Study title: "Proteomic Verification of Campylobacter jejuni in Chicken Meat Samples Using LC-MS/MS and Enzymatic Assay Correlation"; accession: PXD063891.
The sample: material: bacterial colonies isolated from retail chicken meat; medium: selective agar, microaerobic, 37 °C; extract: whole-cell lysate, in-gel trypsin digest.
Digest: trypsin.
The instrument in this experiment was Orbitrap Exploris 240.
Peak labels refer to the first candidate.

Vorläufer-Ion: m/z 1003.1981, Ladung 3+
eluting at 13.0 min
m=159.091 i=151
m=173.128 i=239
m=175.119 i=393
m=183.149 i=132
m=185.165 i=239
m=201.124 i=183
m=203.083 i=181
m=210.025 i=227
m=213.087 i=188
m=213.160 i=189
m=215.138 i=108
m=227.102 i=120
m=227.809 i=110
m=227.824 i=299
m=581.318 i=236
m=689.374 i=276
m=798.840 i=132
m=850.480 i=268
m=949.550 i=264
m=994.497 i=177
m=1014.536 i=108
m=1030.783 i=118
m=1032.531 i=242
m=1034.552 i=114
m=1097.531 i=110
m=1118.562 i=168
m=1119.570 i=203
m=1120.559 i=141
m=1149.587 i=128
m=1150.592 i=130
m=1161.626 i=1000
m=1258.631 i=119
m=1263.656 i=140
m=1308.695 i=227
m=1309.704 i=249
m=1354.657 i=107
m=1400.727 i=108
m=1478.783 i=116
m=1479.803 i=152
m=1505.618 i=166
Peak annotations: 175.119 y1 | 850.480 y8 | 949.550 y9 | 1161.626 y11 | 581.318 y11^2 | 1308.695 y12 | 1478.783 y14 | 213.160 b2 | 1032.531 b10 | 1258.631 b12 | 1014.536 b10-18 | 185.165 a2 | 173.128 int(VT-28) | 201.124 int(VT) | 213.087 int(PD) | 227.102 int(PE) | 1309.704 y12 isotope
Sequences that fit:
* IVTDSTKVGMPETGIGLFPDVGGTYLLAR (0.90)
Modifications: none
Molecular formula: C135H219N33O42S
Backbone bonds with an ion: 9 of 28
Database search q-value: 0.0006
Order not fixed by the main ion series: I1-V2, T3-M10, P11-E12, T13-I15, G16-L17, P19-D20, G22-A28